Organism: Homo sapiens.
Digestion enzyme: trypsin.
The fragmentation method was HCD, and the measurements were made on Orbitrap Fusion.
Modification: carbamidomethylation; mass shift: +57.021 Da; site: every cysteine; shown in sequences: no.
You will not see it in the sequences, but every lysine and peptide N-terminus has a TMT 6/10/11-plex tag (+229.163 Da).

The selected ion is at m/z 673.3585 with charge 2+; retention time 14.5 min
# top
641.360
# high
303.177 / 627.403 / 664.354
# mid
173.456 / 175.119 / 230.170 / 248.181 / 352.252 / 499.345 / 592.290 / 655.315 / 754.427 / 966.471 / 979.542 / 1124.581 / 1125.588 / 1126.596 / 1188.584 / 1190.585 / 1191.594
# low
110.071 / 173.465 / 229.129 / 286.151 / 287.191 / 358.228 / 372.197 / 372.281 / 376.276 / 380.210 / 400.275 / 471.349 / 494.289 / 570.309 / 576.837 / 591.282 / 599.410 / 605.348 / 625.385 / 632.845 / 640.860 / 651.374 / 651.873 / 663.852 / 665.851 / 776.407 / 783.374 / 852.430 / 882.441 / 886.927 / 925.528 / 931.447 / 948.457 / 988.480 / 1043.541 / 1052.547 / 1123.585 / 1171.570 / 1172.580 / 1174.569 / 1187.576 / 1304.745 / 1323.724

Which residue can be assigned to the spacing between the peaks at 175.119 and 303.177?
The distance between the peaks is 128.058, which fits the residue mass of glutamine (Q), 128.059.

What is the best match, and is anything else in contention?
GLVQPGM[+15.9949]DQR
Estimated confidence: almost certain
Not ruled out: n/a

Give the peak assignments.
- 175.119: y1
- 303.177: y2
- 287.191: b1
- 400.275: b2
- 499.345: b3
- 627.403: b4
- 1043.541: b8
- 286.151: y2-NH3
- 655.315: y6-CH4SO
- 783.374: y7-CH4SO
- 882.441: y8-CH4SO
- 979.542: b8-CH4SO
- 372.281: a2
- 471.349: a3
- 599.410: a4
- 641.360: p-CH4SO++
- 664.354: p-H2O++
- 230.170: tag ion